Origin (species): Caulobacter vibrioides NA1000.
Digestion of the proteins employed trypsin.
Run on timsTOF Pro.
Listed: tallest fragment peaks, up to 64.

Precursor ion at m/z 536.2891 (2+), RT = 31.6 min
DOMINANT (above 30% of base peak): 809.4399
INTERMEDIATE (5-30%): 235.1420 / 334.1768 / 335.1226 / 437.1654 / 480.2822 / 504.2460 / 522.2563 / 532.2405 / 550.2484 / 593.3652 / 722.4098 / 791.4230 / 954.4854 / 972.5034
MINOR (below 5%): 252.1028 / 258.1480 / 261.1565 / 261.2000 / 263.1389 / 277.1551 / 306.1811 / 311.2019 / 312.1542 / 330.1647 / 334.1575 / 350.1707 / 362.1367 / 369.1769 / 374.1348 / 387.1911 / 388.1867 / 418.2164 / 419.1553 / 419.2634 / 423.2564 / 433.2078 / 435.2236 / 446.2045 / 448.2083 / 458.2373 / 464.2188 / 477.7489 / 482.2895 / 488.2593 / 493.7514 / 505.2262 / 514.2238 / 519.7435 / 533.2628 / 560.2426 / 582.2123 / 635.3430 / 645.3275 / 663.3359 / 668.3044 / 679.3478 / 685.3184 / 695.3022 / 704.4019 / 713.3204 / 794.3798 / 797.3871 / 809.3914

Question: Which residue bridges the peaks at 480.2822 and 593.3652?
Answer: Taking the difference yields 113.0830, in agreement with leucine or isoleucine (L/I), residue mass 113.0841.

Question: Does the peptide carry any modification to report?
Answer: No reportable modification.

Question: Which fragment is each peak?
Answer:
y3 423.2564
y4 480.2822
y5 593.3652
y6 722.4098
y7 809.4399
y8 972.5034
b2 263.1389
b3 350.1707
y6-H2O 704.4019
y7-H2O 791.4230
y8-H2O 954.4854
y8-H2O++ 477.7489
a2 235.1420
internal-YI 277.1551
internal-SEL-H2O 312.1542
internal-SEL 330.1647
internal-LGY 334.1768

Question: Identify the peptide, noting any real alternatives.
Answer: VYSELGYIK (99%)

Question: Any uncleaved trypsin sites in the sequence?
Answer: Missed sites: 0.

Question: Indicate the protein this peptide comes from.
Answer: tRNA-2-methylthio-N(6)-dimethylallyladenosine synthase (miaB, A0A0H3C5U7), residues 62 to 70.

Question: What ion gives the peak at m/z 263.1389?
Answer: m/z 263.1389 corresponds to b2, i.e. the first 2 residues (VY), charge 1+.

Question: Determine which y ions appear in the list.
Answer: y3, y4, y5, y6, y7 and y8.